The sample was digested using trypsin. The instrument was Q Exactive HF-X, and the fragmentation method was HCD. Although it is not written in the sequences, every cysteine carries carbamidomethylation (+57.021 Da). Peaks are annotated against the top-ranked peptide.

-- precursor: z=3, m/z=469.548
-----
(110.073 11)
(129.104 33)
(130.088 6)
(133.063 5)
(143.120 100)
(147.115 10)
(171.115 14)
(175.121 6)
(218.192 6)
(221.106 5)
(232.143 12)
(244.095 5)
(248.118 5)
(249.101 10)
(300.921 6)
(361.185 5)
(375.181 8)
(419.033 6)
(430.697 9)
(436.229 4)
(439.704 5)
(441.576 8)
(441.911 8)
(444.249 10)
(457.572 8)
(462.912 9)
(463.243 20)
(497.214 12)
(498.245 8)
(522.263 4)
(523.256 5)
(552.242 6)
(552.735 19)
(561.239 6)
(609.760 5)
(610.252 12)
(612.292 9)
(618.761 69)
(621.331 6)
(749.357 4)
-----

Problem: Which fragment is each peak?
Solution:
* 175.121 = y1
* 232.143 = y2
* 361.185 = y3
* 498.245 = y4
* 612.292 = y5
* 749.357 = y6
* 375.181 = y6++
* 439.704 = y7++
* 497.214 = y8++
* 561.239 = y9++
* 618.761 = y10++
* 171.115 = b2
* 430.697 = y7-H2O++
* 552.242 = y9-H2O++
* 552.735 = y9-NH3++
* 609.760 = y10-H2O++
* 610.252 = y10-NH3++
* 143.120 = a2
* 244.095 = int(DQ)
* 110.073 = imm(H)

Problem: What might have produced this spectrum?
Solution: GIDQDEHNHEGR [confident, 99%]

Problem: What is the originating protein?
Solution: Apurinic/apyrimidinic endonuclease (xth, A0A1D2LXK3, Brochothrix thermosphacta), residues 79 to 90.

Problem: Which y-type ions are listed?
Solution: y1, y2, y3, y4, y5, y6, y7, y8, y9 and y10.